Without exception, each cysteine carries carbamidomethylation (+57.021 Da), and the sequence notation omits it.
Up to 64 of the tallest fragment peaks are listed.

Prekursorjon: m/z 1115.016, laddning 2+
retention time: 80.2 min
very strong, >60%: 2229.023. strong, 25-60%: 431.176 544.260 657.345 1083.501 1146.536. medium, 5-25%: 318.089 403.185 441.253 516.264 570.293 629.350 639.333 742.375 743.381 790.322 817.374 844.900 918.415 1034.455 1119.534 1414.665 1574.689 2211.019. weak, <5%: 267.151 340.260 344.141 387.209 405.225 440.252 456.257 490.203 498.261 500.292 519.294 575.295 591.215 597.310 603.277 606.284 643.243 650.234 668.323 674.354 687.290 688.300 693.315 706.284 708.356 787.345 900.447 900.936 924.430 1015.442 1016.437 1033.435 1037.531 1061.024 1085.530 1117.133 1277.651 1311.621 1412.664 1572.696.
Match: SDDIILCTDLPEDATEFFK [0.99]
Modified residues: only the fixed ones; Calculated mass: 2228.0195 Da; Explained intensity: 71%; Cleavages seen: 11 of 18; Source protein: Phosphodiesterase (Fjoh_0351, A5FN29); Location: 191-209; Neutral mass: 2228.017 Da; Stretches of unproven order: S1-D3, P11-D13, A14-T15, F17-K19
Identified fragments:
318.09 b3
340.26 IIL internal
387.21 ILC internal
403.19 a4
431.18 b4
441.25 y3
500.29 IILC internal
516.26 a5
544.26 b5
570.29 y4
629.35 a6
639.33 b6-H2O
657.35 b6
742.38 y6
817.37 b7
918.42 b8
1015.44 b9-H2O
1016.44 b9-H2O isotope
1033.44 b9
1083.50 y9
1146.54 b10
1311.62 y11
1412.66 y12
1572.70 y13
2229.02 p

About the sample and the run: Sample species: Flavobacterium johnsoniae. The proteins underwent trypsin digestion. Acquisition instrument: timsTOF Pro.